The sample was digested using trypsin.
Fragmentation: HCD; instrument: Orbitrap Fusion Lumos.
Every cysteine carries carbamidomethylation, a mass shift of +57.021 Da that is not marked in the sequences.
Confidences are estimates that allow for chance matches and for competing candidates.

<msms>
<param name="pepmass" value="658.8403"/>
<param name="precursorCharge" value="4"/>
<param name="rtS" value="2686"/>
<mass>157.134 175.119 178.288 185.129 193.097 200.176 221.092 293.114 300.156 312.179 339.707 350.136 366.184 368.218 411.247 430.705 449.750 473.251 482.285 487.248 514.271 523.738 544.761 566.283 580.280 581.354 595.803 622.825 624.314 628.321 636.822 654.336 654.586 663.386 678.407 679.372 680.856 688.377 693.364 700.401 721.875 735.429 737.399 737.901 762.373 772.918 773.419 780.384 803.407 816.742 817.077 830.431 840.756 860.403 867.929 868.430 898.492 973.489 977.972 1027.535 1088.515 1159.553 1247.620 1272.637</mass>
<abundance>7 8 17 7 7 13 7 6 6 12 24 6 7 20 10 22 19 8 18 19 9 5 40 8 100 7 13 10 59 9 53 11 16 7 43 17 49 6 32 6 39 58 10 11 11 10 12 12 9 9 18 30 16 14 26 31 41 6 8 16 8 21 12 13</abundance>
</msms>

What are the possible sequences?
IAGHHSQEIDAILGYEYGPVAVHR
Confidence in the match: firm

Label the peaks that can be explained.
a2 (157.134), y1 (175.119), b2 (185.129), GY-CO internal (193.097), GY internal (221.092), YE internal (293.114), IDA internal (300.156), y2 (312.179), y6 2+ (339.707), GYE internal (350.136), b7 2+ (366.184), y7 2+ (368.218), y3 (411.247), b8 2+ (430.705), y8 2+ (449.750), y4 (482.285), b9 2+ (487.248), y9 2+ (514.271), b10 2+ (544.761), b11 2+ (580.280), y5 (581.354), y10 2+ (595.803), y11 2+ (624.314), b12 2+ (636.822), parent-H2O 4+ (654.336), parent-NH3 4+ (654.586), y6 (678.407), y12 2+ (680.856), b13 2+ (693.364), b14 2+ (721.875), y7 (735.429), y13 2+ (737.399), y13 2+ isotope (737.901), y14 2+ (772.918), y14 2+ isotope (773.419), b15 2+ (803.407), y22 3+ (816.742), y22 3+ isotope (817.077), y15 2+ (830.431), b8 (860.403), b16 2+ (867.929), b16 2+ isotope (868.430), y8 (898.492), b9 (973.489), b18 2+ (977.972), y9 (1027.535), b10 (1088.515), b11 (1159.553), y11 (1247.620), b12 (1272.637)

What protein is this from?
Glutamate 5-kinase (proB, P0A7B7), residues 338 to 361.